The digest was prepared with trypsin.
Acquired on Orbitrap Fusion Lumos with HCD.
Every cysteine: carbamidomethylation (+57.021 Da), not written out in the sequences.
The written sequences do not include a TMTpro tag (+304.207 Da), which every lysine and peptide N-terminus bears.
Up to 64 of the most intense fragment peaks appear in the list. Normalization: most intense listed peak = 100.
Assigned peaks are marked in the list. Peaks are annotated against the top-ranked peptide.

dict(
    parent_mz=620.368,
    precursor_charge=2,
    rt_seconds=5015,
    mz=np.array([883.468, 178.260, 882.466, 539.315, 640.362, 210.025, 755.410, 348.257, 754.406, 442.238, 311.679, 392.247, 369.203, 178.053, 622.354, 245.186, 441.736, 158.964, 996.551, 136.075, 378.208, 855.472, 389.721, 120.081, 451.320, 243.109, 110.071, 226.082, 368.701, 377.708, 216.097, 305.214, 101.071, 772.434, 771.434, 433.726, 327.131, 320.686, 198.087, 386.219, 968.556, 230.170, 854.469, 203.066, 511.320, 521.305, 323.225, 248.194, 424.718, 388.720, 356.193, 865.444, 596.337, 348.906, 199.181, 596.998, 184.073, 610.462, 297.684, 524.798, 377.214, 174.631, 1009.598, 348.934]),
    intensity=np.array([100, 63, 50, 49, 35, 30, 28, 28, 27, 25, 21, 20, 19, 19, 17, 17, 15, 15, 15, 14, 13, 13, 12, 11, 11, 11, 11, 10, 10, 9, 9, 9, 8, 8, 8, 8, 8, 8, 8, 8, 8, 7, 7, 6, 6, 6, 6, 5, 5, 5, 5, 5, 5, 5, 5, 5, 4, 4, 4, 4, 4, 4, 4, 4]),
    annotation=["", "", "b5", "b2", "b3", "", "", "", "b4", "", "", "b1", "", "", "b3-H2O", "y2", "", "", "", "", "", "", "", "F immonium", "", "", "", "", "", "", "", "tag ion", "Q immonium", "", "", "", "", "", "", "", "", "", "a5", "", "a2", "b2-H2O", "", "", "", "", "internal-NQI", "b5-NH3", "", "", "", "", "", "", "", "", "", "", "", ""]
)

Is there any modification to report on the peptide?
None to report.

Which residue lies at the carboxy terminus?
Leucine or isoleucine (L/I).

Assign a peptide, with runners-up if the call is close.
SFTNQIIL (confidence 99%)

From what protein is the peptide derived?
Mannose-1-phosphate guanylyltransferase regulatory subunit alpha (Gmppa, Q922H4), residues 413 to 420.

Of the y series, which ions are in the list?
y2.